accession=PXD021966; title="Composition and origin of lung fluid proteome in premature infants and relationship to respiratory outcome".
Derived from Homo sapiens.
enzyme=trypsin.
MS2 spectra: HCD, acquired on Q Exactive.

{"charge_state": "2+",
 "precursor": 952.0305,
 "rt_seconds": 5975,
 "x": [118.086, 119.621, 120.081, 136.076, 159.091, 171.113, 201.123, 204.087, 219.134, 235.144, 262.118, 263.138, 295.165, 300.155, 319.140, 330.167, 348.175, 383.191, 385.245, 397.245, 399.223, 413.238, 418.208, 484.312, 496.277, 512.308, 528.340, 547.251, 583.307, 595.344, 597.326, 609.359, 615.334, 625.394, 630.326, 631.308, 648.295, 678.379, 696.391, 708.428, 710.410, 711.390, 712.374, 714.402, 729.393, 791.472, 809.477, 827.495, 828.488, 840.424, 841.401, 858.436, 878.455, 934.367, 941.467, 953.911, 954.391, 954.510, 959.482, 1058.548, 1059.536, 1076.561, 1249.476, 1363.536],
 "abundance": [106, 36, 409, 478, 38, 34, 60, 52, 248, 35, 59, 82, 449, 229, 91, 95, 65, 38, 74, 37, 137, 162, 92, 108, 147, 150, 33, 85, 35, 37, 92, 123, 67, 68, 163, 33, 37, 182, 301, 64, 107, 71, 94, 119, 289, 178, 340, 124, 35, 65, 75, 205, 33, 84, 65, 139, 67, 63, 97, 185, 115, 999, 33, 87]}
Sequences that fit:
- LGEIVTTIPTIGFNVETV 99%
Formula: C87H143N19O28
Explained intensity: 52%
Precursor neutral mass: 1902.046 Da
Cleavage: one end was not made by the enzyme
Ion assignments:
- y1, 118.09
- y2, 219.13
- y3, 348.18
- y8, 878.46
- y10, 1076.56
- b2, 171.11
- b3, 300.16
- b4, 413.24
- b5, 512.31
- b7, 714.40
- y2-H2O, 201.12
- y3-H2O, 330.17
- y10-H2O, 1058.55
- y10-NH3, 1059.54
- b6-H2O, 595.34
- b7-H2O, 696.39
- b8-H2O, 809.48
- a4, 385.25
- a5, 484.31
- internal FN, 262.12
- internal GFN, 319.14
- internal GEIV, 399.22
- internal GFNV, 418.21
- internal PTIGFN, 630.33
- F immonium, 120.08